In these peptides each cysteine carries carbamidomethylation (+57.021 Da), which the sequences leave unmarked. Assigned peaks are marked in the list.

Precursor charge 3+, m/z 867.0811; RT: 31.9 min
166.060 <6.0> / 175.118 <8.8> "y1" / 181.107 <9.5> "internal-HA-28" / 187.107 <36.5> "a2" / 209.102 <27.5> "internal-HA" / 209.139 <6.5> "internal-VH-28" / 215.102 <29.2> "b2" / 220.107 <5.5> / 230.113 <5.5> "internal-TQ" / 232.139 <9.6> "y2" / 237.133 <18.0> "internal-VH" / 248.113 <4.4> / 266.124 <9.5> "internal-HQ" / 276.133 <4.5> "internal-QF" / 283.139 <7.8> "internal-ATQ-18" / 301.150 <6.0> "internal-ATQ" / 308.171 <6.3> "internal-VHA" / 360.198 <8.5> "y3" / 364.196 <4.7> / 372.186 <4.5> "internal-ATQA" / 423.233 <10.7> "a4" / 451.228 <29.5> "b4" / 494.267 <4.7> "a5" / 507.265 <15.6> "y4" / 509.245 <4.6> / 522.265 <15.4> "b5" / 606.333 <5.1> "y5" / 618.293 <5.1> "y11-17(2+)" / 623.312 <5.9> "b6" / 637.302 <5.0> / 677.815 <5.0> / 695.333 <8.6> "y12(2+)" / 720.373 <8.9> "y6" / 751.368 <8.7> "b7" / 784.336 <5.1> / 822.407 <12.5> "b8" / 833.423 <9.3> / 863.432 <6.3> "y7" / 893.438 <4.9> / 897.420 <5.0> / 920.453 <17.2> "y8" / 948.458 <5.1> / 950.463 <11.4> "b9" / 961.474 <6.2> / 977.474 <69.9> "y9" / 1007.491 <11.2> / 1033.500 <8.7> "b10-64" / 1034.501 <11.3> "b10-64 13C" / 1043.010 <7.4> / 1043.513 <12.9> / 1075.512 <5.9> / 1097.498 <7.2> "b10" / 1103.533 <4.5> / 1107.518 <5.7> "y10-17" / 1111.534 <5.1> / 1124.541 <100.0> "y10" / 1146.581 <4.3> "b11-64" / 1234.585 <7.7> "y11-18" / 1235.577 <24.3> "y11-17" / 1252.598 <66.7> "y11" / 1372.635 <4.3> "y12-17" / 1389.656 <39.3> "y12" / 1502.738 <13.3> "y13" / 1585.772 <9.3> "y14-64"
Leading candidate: DVVHATQAQM(ox)LHQFGGE(me)NVFQGR [high]
Mods: oxidation on M10 and methylation on E17; Precursor mass error: -7.0 ppm; Explained intensity: 86%; Protein: Aconitase (Fjoh_1951, A5FII7); Species: Flavobacterium johnsoniae

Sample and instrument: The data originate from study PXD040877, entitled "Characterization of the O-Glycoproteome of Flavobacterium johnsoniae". The sample is from Flavobacterium johnsoniae UW101. Experimental condition: strain: UW101; material: soluble fraction; extract: SDS-PAGE gel bands, trypsin digest. Proteins were subjected to digestion with trypsin. These spectra were measured on Orbitrap Fusion Lumos.